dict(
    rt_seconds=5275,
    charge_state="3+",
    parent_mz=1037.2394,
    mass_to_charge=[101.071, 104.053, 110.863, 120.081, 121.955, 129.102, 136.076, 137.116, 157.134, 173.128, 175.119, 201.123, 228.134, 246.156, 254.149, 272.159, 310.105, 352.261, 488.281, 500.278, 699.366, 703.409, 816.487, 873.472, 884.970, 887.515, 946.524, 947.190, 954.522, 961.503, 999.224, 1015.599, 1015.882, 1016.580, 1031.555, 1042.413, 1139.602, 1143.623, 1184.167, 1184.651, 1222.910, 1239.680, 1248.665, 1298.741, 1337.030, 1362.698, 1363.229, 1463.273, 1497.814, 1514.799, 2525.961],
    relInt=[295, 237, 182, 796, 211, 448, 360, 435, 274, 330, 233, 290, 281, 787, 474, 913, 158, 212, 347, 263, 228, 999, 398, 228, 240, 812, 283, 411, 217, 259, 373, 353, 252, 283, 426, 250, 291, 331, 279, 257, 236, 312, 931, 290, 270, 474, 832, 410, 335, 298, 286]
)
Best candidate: IASLEVENQSLRGVVQELQQAISKLEAR isolated at M+1 [45%]; else IASLEVENQSLRGVVQ(+0.98)ELQQAISKLEAR [15%]; else IASLEVENQSLRGVVQELQ(+0.98)QAISKLEAR [15%]; else IASLEVENQSLRGVVQELQQ(+0.98)AISKLEAR [10%]
Species: Homo sapiens | Neutral mass: 3108.696 Da (M+1 peak)
Peak annotations, taking the likeliest candidate: 101.07: imm. Q | 157.13: a2 | 175.12: y1 | 246.16: y2 | 254.15: b3-H2O | 272.16: b3 | 488.28: y4 | 699.37: b13 2+ | 703.41: y6 | 816.49: y7 | 887.52: y8 | 954.52: y17-NH3 2+ | 1015.60: y9 | 1184.17: y21 2+ | 1239.68: y22-H2O 2+ | 1248.67: y22 2+

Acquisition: The sample was prepared from Homo sapiens. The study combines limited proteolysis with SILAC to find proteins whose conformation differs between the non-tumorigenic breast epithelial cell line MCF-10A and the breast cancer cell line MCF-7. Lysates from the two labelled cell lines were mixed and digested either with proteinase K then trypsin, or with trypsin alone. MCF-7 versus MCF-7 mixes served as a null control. The sample: material: cell lysate; method: SILAC, Q Exactive; silac pair: MCF-10A vs MCF-7. The protease here was trypsin. The technique used to fragment the peptides was HCD.